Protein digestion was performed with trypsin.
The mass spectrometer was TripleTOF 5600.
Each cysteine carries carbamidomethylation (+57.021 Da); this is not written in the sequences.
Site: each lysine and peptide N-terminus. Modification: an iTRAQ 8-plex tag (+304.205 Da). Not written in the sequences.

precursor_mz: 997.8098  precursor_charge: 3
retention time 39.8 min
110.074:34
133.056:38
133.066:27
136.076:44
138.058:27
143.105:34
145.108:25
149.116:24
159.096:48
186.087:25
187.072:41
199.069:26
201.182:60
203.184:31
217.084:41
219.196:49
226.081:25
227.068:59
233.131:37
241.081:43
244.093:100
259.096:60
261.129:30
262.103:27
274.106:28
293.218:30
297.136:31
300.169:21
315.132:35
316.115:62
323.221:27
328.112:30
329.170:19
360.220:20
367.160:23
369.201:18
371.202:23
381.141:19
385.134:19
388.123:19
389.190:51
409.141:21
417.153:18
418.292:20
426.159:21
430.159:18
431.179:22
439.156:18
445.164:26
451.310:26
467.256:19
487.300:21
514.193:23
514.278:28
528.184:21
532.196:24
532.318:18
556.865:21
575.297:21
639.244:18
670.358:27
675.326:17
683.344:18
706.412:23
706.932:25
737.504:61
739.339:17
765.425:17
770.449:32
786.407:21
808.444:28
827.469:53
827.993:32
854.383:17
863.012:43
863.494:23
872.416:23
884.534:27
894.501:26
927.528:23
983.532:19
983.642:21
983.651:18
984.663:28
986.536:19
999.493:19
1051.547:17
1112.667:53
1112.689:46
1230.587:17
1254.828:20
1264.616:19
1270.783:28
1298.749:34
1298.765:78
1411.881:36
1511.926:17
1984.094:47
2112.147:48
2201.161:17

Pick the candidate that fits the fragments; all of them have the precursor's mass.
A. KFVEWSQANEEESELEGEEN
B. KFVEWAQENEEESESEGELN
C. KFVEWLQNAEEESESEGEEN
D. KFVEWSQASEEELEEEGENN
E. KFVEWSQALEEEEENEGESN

Choice C (KFVEWLQNAEEESESEGEEN). The number of matched b and y ions is 5 for A, 4 for B, 11 for C, 4 for D and 4 for E.

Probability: 99%
Assignments: y2-H2O+ = 244.09; y2+ = 262.10; SEG internal = 274.11; NAE internal = 315.13; EGE internal = 316.12; y4-H2O+ = 430.16; b1+ = 737.50; b7++ = 770.45; b8++ = 827.47; b9++ = 863.01; b10++ = 927.53; b11-NH3++ = 983.53; b3+ = 983.65; b4+ = 1112.69; a5+ = 1270.78; b5+ = 1298.77; b6+ = 1411.88; b12+ = 2112.15